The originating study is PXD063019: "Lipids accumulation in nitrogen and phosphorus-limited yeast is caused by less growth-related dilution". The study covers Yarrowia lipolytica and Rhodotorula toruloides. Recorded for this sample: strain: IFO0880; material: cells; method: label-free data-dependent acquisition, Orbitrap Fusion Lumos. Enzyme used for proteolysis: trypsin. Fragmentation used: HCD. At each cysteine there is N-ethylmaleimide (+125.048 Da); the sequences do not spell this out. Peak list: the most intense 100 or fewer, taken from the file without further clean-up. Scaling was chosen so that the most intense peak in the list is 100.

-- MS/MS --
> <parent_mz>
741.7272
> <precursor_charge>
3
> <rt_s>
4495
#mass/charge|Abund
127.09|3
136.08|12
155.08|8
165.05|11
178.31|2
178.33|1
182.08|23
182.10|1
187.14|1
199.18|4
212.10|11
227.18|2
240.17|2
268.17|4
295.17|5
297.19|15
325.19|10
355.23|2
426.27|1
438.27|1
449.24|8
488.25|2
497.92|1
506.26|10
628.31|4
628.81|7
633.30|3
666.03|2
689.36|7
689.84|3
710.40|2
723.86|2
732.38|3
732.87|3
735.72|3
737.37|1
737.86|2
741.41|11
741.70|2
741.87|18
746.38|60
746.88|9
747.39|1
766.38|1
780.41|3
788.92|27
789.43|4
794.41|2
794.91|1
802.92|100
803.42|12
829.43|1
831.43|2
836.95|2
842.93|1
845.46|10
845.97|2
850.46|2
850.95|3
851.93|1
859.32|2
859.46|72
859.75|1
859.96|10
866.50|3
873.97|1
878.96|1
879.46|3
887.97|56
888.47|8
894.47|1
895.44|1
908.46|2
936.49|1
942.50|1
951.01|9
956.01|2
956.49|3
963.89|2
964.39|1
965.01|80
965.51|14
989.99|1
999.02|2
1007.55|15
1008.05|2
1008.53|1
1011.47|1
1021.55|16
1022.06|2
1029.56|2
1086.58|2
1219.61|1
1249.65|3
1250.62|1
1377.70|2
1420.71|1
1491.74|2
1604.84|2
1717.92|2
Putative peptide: LLQAFHRYGYQNLIGPGLY (firm)
Modified residues: none
Monoisotopic mass: 2222.1637 Da
Explained intensity: 75%
Bond coverage: 15 of 18
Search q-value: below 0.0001
Species: Rhodotorula toruloides
Observed mass: 2222.160 Da
Residues whose order the peaks leave open: F5-H6, P16-G17
Fragment ions: 802.92: b13^2+, 965.01: b17^2+, 859.46: b14^2+, 746.38: b12^2+, 887.97: b15^2+, 182.08: y1, 1021.55: b18^2+, 965.51: b17^2+ isotope, 136.08: immonium Y, 803.42: b13^2+ isotope, 212.10: internal GPG, 506.26: y5, 859.96: b14^2+ isotope, 325.19: internal IGPG, 746.88: b12^2+ isotope, 449.24: y4, 888.47: b15^2+ isotope, 155.08: internal GP, 689.36: b11^2+, 295.17: y2, 199.18: a2, 268.17: internal IGP, 866.50: b7, 956.49: b17-NH3^2+, 850.95: b14-NH3^2+, 127.09: internal GP-CO, 735.72: prec-H2O^3+, 1249.65: b10, 879.46: b15-NH3^2+, 355.23: b3, 1022.06: b18^2+ isotope, 1604.84: b13, 794.41: b13-NH3^2+, 1029.56: b8, 850.46: b14-H2O^2+, 710.40: b6, 1717.92: b14, 1491.74: b12, 1086.58: b9, 227.18: b2, 956.01: b17-H2O^2+, 737.86: b12-NH3^2+, 1377.70: b11, 878.96: b15-H2O^2+, 426.27: b4, 737.37: b12-H2O^2+, 794.91: b13-NH3^2+ isotope